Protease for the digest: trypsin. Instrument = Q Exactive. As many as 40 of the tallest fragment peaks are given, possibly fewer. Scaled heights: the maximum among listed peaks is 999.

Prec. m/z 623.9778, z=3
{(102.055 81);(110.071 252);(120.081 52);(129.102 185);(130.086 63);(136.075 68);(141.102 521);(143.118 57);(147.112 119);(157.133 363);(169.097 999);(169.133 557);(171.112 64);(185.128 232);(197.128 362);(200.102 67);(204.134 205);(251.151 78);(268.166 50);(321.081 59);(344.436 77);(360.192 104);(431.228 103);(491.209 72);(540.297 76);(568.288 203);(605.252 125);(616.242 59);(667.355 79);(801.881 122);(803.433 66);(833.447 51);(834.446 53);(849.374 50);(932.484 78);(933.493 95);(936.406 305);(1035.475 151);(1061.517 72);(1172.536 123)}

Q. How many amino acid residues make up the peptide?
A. Its length is 18 residues.

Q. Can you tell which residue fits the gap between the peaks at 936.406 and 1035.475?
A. gap=99.069; residue=valine (V); residue mass=99.068

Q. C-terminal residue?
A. The residue is lysine (K).

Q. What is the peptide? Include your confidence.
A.
1. APVPVYAHVSMINGDDGK (prob. 99%)

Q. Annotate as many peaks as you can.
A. 147.112 -> y1+, 204.134 -> y2+, 491.209 -> y5+, 605.252 -> y6+, 849.374 -> y8+, 936.406 -> y9+, 1035.475 -> y10+, 1172.536 -> y11+, 801.881 -> y15++, 169.097 -> b2+, 268.166 -> b3+, 129.102 -> y1-H2O+, 130.086 -> y1-NH3+, 141.102 -> a2+, 169.133 -> int. PV-CO, 197.128 -> int. PV, 360.192 -> int. PVY, 431.228 -> int. PVYA, 568.288 -> int. PVYAH, 667.355 -> int. PVYAHV, 110.071 -> imm. H, 136.075 -> imm. Y

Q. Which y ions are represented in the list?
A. y1, y2, y5, y6, y8, y9, y10, y11 and y15.

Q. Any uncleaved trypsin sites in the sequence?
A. The peptide contains none.

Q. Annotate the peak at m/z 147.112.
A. The annotation at m/z 147.112 is y1+, which stands for the last residue (K), charge 1+.

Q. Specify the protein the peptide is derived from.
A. Glutamate--tRNA ligase (gltX, Q8XBN2, Escherichia coli), residues 219 to 236.